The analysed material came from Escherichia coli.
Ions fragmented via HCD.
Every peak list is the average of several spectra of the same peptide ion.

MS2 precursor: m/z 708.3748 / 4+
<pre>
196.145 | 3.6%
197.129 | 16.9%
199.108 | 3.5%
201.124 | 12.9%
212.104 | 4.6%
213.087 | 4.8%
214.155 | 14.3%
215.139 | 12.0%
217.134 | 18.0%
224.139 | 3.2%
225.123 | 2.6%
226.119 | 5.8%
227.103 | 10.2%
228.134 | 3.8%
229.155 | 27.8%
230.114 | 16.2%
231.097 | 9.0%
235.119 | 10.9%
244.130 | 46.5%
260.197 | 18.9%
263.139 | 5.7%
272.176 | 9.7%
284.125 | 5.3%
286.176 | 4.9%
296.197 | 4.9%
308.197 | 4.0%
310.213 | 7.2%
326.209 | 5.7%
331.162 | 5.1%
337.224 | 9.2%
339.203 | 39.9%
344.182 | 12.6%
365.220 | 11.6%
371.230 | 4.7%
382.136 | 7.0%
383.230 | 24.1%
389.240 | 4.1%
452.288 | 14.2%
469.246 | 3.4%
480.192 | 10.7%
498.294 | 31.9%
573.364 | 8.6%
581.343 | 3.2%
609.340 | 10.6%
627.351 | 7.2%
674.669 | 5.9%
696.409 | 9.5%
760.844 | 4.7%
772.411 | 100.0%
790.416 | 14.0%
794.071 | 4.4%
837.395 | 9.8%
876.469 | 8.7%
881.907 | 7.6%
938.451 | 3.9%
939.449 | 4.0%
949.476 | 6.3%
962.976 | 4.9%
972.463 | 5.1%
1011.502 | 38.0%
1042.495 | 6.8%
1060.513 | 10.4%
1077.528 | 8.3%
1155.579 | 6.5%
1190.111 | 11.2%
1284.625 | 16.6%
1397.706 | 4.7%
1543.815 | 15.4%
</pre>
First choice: PIQLPFIPHEDPRIWDSTDALELK 0.90
Formula: C131H200N32O38
Share of listed intensity explained: 36%
Source protein: Dihydrolipoyl dehydrogenase (lpdA, P0A9P0)
Species: Escherichia coli
Peak assignments: 260.197 is y(2), 389.240 is y(3), 573.364 is y(5), 876.469 is y(8), 1543.815 is y(13), 772.411 is y(13)++, 962.976 is y(16)++, 1011.502 is y(17)++, 674.669 is y(17)+++, 1190.111 is y(20)++, 339.203 is b(3), 452.288 is b(4), 696.409 is b(6), 371.230 is y(3)-H2O, 382.136 is int HED